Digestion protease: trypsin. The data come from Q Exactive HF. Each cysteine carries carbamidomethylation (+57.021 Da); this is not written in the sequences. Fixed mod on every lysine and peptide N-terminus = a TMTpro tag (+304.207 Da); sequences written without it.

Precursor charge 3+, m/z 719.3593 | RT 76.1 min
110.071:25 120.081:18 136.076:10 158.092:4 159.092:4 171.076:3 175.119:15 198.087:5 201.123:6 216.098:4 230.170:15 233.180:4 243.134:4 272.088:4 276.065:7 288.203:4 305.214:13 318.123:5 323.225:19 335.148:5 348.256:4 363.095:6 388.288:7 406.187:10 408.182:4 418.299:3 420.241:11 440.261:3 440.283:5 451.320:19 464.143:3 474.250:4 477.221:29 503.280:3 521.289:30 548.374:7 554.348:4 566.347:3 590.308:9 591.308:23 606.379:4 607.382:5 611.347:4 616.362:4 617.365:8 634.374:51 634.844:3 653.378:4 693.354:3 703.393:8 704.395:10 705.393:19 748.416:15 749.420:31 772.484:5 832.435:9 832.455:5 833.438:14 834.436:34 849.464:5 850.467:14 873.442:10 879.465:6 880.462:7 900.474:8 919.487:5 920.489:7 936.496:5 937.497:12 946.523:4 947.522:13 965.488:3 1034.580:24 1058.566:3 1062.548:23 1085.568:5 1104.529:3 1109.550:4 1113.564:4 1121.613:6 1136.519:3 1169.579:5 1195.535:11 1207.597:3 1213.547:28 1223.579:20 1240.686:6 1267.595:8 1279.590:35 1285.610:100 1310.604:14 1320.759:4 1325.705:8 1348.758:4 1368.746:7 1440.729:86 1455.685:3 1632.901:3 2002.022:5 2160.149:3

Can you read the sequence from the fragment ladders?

A precursor at m/z 719.3593 with charge 3+ means a neutral mass of 2155.056 Da.

In the y series, reading runs from the C-terminus and begins at water plus a proton (19.018):
y1 175.119: +156.101 = R
y2 335.148: +160.029 = C(+57.02)
y3 406.187: +71.039 = A
y4 477.221: +71.034 = A
y5 590.308: +113.087 = L/I
y6 703.393: +113.085 = L/I
y7 832.435: +129.042 = E
The last y ion falls 1323.63 short of MH+, which corresponds to a gap that this step does not resolve

The b-ion series, read from the N-terminus, with a start of 1.007 (one proton):
b1 420.241: +419.234 = D with the terminal +304.21
b2 521.289: +101.048 = T
b3 634.374: +113.085 = L/I
b4 748.416: +114.042 = N
b5 849.464: +101.048 = T
b6 936.496: +87.032 = S

b 936.496 plus y 832.435 differs from the neutral mass plus two protons by 388.14 = a gap that this step does not resolve

Sequence with mass gaps: DTLNTS<gap 388.14>ELLAACR. L stands for leucine or isoleucine, which have the same mass.

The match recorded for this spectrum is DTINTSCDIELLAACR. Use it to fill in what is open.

- C[Carbamidomethyl]DI: calculated 388.142, observed 388.14
Peptide mass: 2155.057 Da (calculated).

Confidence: 99%
Fragment assignments: 158.09 (y1-NH3), 175.12 (y1), 305.21 (cleaved tag), 318.12 (y2-NH3), 335.15 (y2), 363.10 (int. SCD), 406.19 (y3), 420.24 (b1), 464.14 (int. TSCD), 477.22 (y4), 503.28 (b2-H2O), 521.29 (b2), 590.31 (y5), 606.38 (a3), 616.36 (b3-H2O), 634.37 (b3), 703.39 (y6), 748.42 (b4), 832.44 (y7), 849.46 (b5), 936.50 (b6)